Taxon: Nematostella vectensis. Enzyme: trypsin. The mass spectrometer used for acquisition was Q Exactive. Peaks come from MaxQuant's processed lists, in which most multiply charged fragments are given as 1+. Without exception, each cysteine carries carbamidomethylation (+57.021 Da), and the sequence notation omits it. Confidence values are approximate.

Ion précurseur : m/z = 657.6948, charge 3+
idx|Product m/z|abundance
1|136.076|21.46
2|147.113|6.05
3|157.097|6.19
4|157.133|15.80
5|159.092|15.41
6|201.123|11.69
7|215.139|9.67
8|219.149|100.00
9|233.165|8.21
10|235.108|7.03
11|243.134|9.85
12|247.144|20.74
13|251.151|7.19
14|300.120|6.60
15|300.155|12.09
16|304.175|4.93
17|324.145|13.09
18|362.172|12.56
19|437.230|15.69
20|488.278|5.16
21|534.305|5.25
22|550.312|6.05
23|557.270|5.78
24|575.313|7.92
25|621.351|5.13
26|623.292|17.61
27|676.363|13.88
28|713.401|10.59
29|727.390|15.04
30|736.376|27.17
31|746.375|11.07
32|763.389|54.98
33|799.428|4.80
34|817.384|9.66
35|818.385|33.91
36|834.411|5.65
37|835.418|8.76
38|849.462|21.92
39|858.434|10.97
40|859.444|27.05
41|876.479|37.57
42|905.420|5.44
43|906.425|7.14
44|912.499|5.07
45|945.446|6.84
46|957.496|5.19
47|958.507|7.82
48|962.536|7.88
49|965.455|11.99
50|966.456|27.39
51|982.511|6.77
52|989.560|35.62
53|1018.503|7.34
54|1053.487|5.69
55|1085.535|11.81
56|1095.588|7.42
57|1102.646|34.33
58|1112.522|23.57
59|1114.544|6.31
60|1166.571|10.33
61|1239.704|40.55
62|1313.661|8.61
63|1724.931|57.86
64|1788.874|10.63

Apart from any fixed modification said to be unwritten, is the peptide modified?
None to report.

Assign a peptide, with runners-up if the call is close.
FVDAIWHLLLSTSNNIK
Probability: 0.99
Next best: none found

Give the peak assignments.
147.11 y1 | 159.09 Imm-W | 201.12 int. LS | 219.15 a2 | 247.14 b2 | 251.15 int. HL | 300.16 int. DAI | 324.15 int. WH | 362.17 b3 | 437.23 int. IWH | 488.28 y4 | 550.31 int. IWHL | 575.31 y5 | 676.36 y6 | 713.40 y12²⁺ | 746.38 y7-NH3 | 763.39 y7 | 799.43 b14²⁺ | 859.44 y8-NH3 | 876.48 y8 | 912.50 y16²⁺ | 982.51 b8 | 989.56 y9 | 1095.59 b9 | 1102.65 y10 | 1239.70 y11 | 1724.93 y15

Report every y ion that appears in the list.
y1, y4, y5, y6, y7, y8, y9, y10, y11, y12, y15 and y16.